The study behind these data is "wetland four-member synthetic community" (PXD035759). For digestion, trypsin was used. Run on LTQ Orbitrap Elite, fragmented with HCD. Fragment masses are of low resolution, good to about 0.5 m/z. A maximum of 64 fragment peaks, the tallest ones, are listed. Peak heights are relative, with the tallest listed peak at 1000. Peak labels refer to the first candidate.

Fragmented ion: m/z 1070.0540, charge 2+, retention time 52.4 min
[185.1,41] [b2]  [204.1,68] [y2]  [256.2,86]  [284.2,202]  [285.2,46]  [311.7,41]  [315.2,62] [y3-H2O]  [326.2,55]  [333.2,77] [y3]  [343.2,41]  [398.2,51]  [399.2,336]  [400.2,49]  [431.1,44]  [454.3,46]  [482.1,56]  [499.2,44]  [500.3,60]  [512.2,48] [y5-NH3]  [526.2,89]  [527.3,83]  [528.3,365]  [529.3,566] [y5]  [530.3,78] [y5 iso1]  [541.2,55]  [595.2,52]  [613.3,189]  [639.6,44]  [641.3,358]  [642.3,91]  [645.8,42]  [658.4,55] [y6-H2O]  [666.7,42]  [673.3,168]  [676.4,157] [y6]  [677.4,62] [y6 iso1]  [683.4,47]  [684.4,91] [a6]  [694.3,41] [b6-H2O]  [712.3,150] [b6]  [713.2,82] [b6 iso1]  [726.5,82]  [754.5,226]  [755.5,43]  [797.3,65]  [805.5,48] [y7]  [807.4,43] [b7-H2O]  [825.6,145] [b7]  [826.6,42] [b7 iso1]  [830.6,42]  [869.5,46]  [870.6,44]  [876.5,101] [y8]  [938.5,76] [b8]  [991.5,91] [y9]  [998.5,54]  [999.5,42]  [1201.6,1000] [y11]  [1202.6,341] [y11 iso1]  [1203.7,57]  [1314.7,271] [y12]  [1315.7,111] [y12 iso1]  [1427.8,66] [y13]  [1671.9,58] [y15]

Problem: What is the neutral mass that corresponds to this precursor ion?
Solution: 2138.093 Da, from (m/z − 1.00728) × 2.

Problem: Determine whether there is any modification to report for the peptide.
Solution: No modification to report.

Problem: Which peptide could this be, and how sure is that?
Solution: ALPWDEIIPIDAEFPVEGK
Est. probability: 99%

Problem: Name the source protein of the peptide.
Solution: Putative RNA methylase (Ccel_2429, B8I5M3, Ruminiclostridium cellulolyticum), residues 80 to 98.

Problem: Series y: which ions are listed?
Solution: y2, y3, y5, y6, y7, y8, y9, y11, y12, y13 and y15.

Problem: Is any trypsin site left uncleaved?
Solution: Zero missed sites.

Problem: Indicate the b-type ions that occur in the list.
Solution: b2, b6, b7 and b8.